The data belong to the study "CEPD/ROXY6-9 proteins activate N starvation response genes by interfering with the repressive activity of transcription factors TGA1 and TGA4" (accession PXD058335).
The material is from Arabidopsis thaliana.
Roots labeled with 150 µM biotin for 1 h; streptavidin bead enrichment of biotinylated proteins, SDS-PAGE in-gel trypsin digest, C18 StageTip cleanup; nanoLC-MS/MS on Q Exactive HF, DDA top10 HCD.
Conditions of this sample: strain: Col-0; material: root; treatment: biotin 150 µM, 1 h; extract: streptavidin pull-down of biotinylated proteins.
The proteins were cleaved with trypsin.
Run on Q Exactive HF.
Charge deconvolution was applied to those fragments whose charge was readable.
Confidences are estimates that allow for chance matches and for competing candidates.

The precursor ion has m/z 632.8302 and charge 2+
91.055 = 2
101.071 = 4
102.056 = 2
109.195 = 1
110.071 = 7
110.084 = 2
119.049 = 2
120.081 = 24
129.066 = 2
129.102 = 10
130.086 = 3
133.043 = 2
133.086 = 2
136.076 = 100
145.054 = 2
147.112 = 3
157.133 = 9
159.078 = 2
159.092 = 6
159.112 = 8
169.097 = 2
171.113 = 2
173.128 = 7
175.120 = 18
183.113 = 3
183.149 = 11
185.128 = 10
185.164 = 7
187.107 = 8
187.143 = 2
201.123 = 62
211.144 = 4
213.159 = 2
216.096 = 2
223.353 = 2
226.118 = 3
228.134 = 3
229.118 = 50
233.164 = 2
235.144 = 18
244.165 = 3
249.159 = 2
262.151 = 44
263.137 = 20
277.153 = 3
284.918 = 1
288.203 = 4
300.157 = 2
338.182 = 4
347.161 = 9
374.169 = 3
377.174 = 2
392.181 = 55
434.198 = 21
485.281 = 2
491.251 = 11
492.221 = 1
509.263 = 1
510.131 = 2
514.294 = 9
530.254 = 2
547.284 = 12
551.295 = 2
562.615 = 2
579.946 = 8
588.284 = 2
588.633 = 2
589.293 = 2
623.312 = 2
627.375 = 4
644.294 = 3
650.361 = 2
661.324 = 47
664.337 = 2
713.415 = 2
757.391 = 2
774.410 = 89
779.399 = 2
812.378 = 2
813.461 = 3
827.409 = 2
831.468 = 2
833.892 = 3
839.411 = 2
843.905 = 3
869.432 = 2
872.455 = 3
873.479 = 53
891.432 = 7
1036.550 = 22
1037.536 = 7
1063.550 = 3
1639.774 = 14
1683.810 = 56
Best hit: DLYVLNLGDSR (99%)
PTMs: none; Formula: C55H89N15O19; Error: -0.1 ppm; Matched intensity: 67%; Cleavages seen: 9 of 10; Measured neutral mass: 1263.646 Da; Order taken from the database: D1-L2
Fragment assignments: imm Y 136.08, y7 774.41, a2 201.12, b3 392.18, y8 873.48, b2 229.12, y6 661.32, y2 262.15, y9 1036.55, y4 434.20, internal-YV 263.14, internal-YV-CO 235.14, y1 175.12, y5 547.28, b4 491.25, internal-VL-CO 185.16, internal-LN 228.13, b3-H2O 374.17, y6-NH3 644.29, internal-LY 277.15, y5-NH3 530.25, internal-LY-CO 249.16, internal-LG 171.11, internal-VL 213.16, y3 377.17, b7 831.47, y7-NH3 757.39